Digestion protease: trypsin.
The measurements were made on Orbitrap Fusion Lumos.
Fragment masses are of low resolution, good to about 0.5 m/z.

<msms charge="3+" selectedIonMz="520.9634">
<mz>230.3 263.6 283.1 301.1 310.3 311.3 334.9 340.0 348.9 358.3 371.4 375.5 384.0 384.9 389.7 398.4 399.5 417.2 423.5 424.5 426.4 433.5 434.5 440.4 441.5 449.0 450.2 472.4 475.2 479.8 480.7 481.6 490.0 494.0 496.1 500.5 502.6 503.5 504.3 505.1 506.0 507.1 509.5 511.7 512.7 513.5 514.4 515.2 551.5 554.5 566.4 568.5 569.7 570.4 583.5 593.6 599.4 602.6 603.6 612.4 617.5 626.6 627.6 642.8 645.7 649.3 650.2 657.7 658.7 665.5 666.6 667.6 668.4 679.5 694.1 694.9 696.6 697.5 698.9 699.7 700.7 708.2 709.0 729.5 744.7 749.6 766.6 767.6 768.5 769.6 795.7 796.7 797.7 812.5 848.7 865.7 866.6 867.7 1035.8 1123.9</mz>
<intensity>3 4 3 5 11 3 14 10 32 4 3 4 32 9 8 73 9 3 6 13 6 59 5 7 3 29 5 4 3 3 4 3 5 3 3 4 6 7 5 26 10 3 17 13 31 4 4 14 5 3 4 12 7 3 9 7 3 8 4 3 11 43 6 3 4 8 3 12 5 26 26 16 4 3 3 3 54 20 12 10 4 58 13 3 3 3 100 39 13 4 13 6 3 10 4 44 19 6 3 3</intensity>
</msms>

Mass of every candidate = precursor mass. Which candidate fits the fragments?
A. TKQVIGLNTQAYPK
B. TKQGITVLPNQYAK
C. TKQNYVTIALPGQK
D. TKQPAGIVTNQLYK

TKQPAGIVTNQLYK, option D. Ion matches (b and y): 8 for A, 7 for B, 8 for C and 25 for D.

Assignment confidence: very high, 99%
Assignments: y2 at 310.3; y3 at 423.5; y4 at 551.5; y5 at 665.5; y6 at 766.6; y6++ at 384.0; y7 at 865.7; y7++ at 433.5; y8++ at 490.0; y9 at 1035.8; y11++ at 602.6; b2 at 230.3; b6 at 583.5; b7 at 696.6; b7++ at 348.9; b8 at 795.7; b8++ at 398.4; b9++ at 449.0; b12++ at 626.6; b13++ at 708.2; y6-NH3 at 749.6; y7-H2O++ at 424.5; y12-H2O++ at 657.7; b6-NH3 at 566.4; b7-H2O++ at 340.0; b12-H2O++ at 617.5; b5-NH3 or y9-H2O++ at 509.5; precursor-H2O+++ at 515.2; b7 M+1 at 697.5; y6 M+1 at 767.6; b8 M+1 at 796.7; y7 M+1 at 866.6